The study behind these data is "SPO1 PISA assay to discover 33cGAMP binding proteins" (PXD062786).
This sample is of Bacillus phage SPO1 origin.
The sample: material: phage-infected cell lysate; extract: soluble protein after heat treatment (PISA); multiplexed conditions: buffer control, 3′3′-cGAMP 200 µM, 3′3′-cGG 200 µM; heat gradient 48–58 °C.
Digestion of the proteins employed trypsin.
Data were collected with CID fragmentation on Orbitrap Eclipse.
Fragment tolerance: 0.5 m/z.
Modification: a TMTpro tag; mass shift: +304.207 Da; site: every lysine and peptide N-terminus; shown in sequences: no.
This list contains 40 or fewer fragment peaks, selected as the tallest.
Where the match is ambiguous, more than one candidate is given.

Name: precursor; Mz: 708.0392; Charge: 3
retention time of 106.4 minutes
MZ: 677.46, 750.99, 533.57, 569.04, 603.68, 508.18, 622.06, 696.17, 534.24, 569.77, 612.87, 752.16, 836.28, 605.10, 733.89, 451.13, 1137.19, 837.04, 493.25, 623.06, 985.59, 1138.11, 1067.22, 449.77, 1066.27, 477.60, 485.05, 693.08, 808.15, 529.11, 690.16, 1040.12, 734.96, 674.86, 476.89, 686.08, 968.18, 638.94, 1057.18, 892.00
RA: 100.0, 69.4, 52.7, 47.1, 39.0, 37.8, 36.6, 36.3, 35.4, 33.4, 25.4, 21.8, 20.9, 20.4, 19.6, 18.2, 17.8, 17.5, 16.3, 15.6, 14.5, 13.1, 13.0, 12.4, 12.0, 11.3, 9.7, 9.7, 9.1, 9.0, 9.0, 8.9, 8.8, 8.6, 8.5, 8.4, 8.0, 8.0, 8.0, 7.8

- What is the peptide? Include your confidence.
  EAGYNNIASFENGK
Posterior probability: 99%

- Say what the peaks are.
  y5²⁺	449.77
y1	451.13
y6²⁺	493.25
y2	508.18
y7²⁺	529.11
b7²⁺	533.57
b8²⁺	569.04
b9-H2O²⁺	603.68
y3-NH3	605.10
b9²⁺	612.87
y3	622.06
y3 13C	623.06
b10²⁺	686.08
y10-H2O²⁺	690.16
y4 or b11²⁺	750.99
b12²⁺	808.15
y6-NH3	968.18
b7	1066.27
b8	1137.19
b8 13C	1138.11

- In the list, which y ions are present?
  y1, y2, y3, y5, y6 and y7.

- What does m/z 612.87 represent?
  The signal at m/z 612.87 is annotated b9²⁺: the first 9 residues (EAGYNNIAS), charge 2+.

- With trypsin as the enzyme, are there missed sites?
  Zero missed sites.